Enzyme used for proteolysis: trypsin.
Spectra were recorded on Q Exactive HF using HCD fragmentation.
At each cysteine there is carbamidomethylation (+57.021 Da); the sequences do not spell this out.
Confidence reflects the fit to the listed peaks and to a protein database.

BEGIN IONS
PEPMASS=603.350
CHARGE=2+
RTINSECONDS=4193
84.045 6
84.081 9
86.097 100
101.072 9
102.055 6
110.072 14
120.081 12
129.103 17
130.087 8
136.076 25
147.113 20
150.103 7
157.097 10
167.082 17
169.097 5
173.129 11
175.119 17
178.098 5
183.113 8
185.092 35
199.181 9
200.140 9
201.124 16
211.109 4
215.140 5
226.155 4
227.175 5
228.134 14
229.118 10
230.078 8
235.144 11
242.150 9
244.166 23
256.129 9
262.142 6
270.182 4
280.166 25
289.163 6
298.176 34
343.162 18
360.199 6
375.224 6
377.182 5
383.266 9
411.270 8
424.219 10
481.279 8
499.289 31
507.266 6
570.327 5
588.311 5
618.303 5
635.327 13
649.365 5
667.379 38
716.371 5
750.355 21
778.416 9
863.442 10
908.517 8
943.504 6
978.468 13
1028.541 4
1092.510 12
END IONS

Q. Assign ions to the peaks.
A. y(1) +K = 147.11, y(2) +P = 244.17, y(5) +PGT = 499.29, y(6) +A = 570.33, y(7) +P = 667.38, y(9) +LQ = 908.52, b(2) +PS = 185.09, b(3) +I = 298.18, y(1)-H2O = 129.10, y(1)-NH3 = 130.09, y(2)-H2O = 226.16, y(5)-H2O = 481.28, y(7)-H2O = 649.37, y(8)-NH3 = 778.42, b(2)-H2O = 167.08, b(3)-H2O = 280.17, a(2) = 157.10, a(3) = 270.18, internal PA = 169.10, internal SI-CO = 173.13, internal SI-H2O = 183.11, internal IL-CO = 199.18, internal SI = 201.12, internal IL = 227.18, internal LQ = 242.15, internal PGT = 256.13, internal PAPGT = 424.22, Q-NH3 immonium = 84.05, K-NH3 immonium = 84.08, L/I immonium = 86.10, Q immonium = 101.07

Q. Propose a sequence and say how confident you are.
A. {"PSILQPAPGTPK": "firm"}

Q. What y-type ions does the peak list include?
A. y1, y2, y5, y6, y7 and y9.

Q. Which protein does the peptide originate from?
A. Nuclear Pore complex Protein (npp-9, Q86G90, Caenorhabditis elegans), residues 500 to 511.

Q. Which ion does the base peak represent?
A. Ion L/I immonium is the peak at m/z 86.097: the immonium ion of leucine or isoleucine.